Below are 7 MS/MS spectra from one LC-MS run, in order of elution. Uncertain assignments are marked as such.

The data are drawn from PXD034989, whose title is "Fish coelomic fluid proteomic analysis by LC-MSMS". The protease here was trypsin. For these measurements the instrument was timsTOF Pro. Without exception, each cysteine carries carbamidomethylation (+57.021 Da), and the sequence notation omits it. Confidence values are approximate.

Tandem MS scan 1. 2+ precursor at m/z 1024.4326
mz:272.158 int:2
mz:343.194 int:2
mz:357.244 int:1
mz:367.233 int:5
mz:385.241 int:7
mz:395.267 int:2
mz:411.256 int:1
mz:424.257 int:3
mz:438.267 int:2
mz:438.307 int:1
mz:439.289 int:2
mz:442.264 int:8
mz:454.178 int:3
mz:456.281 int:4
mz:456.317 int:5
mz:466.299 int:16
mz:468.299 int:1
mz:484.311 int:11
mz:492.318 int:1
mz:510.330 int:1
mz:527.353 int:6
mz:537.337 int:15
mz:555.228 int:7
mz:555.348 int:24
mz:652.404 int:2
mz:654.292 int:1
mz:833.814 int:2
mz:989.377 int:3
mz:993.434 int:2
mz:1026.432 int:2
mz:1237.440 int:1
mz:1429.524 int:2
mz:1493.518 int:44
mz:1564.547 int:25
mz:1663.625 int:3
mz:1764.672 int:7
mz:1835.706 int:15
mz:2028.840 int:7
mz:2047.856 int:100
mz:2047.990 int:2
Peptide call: IVATTAPCCSGDM[+15.9949]ITCM[+15.9949]K
Estimated probability: 80%
Other possibilities: IVATATPCCSGDM[+15.9949]ITCM[+15.9949]K, probability 10%
Two adjacent residues could be the other way round.
Measured neutral mass: 2046.851 Da
Assigned peaks for the first candidate:
  454.178 y3
  555.228 y4
  1663.625 y14
  1764.672 y15
  1835.706 y16
  385.241 b4
  367.233 b4-H2O
  2047.856 p

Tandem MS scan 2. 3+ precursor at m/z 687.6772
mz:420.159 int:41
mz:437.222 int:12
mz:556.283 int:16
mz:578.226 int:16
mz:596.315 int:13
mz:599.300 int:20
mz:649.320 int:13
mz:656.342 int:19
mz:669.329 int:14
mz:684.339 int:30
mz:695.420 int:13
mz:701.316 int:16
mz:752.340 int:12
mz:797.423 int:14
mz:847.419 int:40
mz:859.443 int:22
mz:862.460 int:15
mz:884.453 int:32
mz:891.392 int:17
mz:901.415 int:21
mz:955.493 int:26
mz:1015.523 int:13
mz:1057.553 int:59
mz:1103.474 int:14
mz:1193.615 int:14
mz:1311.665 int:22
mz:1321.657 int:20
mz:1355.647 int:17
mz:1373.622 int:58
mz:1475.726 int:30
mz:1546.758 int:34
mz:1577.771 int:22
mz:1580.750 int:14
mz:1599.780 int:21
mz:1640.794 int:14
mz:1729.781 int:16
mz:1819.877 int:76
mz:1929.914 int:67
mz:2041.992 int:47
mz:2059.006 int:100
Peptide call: LQCLAHGSHPITFHWTR
Estimated probability: 90%
Calculated monoisotopic mass: 2060.0163 Da | Mass error: -3.2 ppm | Measured neutral mass: 2060.010 Da
Assigned peaks:
  599.300 y4
  847.419 y6
  1057.553 y8
  1475.726 y12
  1546.758 y13
  1819.877 y15
  1599.780 b14
  1929.914 y16-H2O
  649.320 b12-H2O++
  596.315 PITFH internal

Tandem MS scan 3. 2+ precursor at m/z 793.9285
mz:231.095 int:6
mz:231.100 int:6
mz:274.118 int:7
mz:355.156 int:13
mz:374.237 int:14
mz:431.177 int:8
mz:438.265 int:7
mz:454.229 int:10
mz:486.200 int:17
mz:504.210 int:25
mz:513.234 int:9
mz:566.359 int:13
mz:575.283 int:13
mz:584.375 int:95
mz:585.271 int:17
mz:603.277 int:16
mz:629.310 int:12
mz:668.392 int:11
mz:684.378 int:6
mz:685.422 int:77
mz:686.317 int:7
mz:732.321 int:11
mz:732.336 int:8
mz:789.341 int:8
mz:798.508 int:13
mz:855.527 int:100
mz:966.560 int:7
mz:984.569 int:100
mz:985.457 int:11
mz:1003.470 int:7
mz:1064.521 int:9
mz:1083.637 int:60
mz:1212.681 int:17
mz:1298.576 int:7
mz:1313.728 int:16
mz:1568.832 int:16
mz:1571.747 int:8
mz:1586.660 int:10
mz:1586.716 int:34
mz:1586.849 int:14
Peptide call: MAATEVEGITPLNLK
Estimated probability: 99%
Calculated monoisotopic mass: 1585.8385 Da | Mass error: +2.5 ppm | Measured neutral mass: 1585.842 Da
Assigned peaks:
  374.237 y3
  584.375 y5
  685.422 y6
  798.508 y7
  855.527 y8
  984.569 y9
  1083.637 y10
  1212.681 y11
  1313.728 y12
  274.118 b3
  504.210 b5
  603.277 b6
  732.321 b7
  789.341 b8
  1003.470 b10
  668.392 y6-NH3
  966.560 y9-H2O
  684.378 y13-NH3++
  486.200 b5-H2O
  585.271 b6-H2O
  985.457 b10-H2O
  575.283 a6
  1586.849 p
  231.095 TE internal

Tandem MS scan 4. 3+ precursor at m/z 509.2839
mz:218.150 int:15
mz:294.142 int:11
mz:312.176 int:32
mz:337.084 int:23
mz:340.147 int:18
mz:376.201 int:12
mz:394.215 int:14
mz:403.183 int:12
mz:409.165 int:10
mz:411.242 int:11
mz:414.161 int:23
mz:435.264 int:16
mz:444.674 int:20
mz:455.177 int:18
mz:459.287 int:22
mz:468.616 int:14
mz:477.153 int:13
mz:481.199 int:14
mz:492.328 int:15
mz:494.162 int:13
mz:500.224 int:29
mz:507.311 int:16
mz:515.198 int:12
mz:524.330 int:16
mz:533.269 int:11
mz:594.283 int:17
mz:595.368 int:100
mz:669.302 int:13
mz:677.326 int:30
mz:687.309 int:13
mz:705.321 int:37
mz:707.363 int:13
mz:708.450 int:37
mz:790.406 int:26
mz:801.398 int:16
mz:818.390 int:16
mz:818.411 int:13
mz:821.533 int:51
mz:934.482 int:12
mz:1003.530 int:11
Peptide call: [-17.0265]-QLDDLHLIAIVHR
Estimated probability: 99%
Calculated monoisotopic mass: 1524.8413 Da | Mass error: -7.5 ppm | Measured neutral mass: 1524.830 Da
Assigned peaks:
  312.176 y2
  411.242 y3
  524.330 y4
  595.368 y5
  708.450 y6
  821.533 y7
  340.147 b3
  455.177 b4
  705.321 b6
  818.411 b7
  394.215 y3-NH3
  507.311 y4-NH3
  687.309 b6-H2O
  677.326 a6
  790.406 a7

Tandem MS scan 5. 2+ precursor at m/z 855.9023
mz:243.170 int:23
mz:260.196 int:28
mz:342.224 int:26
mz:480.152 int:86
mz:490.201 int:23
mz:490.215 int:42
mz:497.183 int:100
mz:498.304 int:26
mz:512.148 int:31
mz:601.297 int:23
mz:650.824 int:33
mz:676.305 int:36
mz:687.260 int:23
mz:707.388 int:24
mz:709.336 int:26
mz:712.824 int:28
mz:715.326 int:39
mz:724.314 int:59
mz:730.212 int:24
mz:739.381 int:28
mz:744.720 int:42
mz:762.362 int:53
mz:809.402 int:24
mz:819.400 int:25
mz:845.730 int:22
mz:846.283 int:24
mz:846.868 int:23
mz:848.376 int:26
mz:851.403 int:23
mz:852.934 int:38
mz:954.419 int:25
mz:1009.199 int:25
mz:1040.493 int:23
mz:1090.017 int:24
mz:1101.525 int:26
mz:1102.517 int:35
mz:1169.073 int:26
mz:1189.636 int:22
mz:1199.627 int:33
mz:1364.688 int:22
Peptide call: GLLNVDNNFNIFNGC
Estimated probability: 60%
Measured neutral mass: 1709.790 Da
Assigned peaks:
  497.183 y4
  724.314 y6
  1101.525 b10
  480.152 y4-NH3
  490.201 NNFN internal

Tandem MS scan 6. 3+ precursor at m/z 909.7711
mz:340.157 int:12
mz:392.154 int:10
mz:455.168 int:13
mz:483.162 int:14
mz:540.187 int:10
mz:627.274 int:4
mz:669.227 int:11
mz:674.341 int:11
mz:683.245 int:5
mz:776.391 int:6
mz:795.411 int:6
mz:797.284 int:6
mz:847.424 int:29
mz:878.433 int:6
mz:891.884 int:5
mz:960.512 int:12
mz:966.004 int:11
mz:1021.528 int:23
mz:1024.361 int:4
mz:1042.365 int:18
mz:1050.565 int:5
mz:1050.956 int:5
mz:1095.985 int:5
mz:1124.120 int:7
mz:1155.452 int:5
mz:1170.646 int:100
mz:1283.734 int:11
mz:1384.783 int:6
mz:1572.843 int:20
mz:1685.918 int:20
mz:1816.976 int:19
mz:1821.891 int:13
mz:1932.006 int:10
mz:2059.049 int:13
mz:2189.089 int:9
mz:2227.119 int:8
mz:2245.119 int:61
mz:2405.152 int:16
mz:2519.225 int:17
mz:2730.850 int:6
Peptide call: [-17.0265]-QPGGCGEQNMIGMTLPLIATHYLDK
Estimated probability: 99%
Calculated monoisotopic mass: 2726.2866 Da | Mass error: +1.8 ppm | Measured neutral mass: 2726.291 Da
Assigned peaks:
  776.391 y6
  847.424 y7
  960.512 y8
  1170.646 y10
  1283.734 y11
  1384.783 y12
  1572.843 y14
  1685.918 y15
  1816.976 y16
  966.004 y17++
  2059.049 y18
  2245.119 y20
  2405.152 y21
  2519.225 y23
  483.162 b5
  540.187 b6
  669.227 b7
  797.284 b8
  1042.365 b10
  1155.452 b11
  1021.528 y18-NH3++
  2227.119 y20-H2O
  1024.361 b10-H2O
  455.168 a5

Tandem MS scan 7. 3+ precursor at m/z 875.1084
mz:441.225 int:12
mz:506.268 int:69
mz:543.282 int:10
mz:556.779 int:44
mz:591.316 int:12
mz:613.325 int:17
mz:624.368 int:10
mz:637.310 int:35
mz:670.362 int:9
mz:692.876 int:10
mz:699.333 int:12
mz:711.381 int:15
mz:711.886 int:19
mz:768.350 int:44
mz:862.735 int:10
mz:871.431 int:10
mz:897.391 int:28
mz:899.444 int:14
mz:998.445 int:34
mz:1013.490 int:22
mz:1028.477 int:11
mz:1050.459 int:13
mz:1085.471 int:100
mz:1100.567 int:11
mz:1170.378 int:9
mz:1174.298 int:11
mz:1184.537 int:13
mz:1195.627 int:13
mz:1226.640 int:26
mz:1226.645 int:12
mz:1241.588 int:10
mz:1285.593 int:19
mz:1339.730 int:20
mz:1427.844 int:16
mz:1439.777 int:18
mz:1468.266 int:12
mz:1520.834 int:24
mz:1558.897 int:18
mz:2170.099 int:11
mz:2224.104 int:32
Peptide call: LEVGGQDVTNVLLTVSTEMMPSFR
Estimated probability: 90%
Calculated monoisotopic mass: 2622.3033 Da | Mass error: +0.0 ppm | Measured neutral mass: 2622.303 Da
Assigned peaks:
  506.268 y4
  637.310 y5
  768.350 y6
  897.391 y7
  998.445 y8
  1085.471 y9
  1184.537 y10
  1285.593 y11
  699.333 b7
  899.444 b9
  1013.490 b10
  1439.777 b14
  1520.834 b15-H2O